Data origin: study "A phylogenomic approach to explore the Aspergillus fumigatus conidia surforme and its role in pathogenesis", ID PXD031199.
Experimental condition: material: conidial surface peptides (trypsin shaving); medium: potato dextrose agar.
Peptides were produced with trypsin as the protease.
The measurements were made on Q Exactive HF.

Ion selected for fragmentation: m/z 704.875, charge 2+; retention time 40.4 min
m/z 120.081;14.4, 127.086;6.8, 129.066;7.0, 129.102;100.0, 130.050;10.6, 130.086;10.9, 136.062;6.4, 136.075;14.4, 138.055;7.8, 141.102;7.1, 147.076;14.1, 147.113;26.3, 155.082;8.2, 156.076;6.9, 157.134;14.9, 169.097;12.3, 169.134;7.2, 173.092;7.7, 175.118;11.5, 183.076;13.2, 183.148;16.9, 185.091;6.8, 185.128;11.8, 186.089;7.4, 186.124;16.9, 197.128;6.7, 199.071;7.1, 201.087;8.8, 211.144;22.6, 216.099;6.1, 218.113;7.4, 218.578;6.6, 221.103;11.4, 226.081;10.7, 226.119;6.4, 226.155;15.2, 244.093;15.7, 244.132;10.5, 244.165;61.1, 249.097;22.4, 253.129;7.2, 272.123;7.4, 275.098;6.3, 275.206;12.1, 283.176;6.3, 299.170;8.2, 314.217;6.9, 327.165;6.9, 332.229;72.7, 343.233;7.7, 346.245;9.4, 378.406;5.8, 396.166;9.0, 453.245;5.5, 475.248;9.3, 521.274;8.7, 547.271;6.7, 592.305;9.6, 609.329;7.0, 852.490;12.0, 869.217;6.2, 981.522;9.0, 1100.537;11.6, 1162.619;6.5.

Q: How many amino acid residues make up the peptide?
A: 13 residues long.

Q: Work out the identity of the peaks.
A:
y1-H2O	129.102
y2	244.165
y1	147.113
y2-H2O	226.155
a2	157.134
y8	852.490
b2	185.128
y1-NH3	130.086
y9	981.522
b3	299.170
y3	343.233
y10-NH3++	547.271

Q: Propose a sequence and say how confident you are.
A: LANEEGPNQLVPK
ID confidence: very high